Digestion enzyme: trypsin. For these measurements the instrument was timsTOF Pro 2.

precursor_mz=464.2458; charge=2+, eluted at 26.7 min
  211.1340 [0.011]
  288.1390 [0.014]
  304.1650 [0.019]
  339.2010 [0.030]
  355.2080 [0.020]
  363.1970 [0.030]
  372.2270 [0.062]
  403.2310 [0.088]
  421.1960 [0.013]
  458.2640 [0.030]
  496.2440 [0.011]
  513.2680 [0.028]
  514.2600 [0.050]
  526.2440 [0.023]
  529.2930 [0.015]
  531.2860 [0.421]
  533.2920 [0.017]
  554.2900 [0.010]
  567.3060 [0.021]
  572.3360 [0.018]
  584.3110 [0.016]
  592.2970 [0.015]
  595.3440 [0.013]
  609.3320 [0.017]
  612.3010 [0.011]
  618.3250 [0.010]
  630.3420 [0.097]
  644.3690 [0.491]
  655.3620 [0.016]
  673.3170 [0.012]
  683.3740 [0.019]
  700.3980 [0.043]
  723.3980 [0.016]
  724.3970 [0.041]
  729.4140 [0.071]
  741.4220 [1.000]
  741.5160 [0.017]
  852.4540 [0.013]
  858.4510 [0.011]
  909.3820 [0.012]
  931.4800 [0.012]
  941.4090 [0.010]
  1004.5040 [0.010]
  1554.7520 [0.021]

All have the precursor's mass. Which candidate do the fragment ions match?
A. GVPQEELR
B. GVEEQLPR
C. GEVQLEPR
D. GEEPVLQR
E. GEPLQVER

Best fit: E

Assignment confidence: confident
Ions assigned:
ion	m/z
y6	741.4220
y5	644.3690
y4	531.2860
y3	403.2310
y4-17	514.2600
y6-17	724.3970
internal-PLQ	339.2010
y7-18	852.4540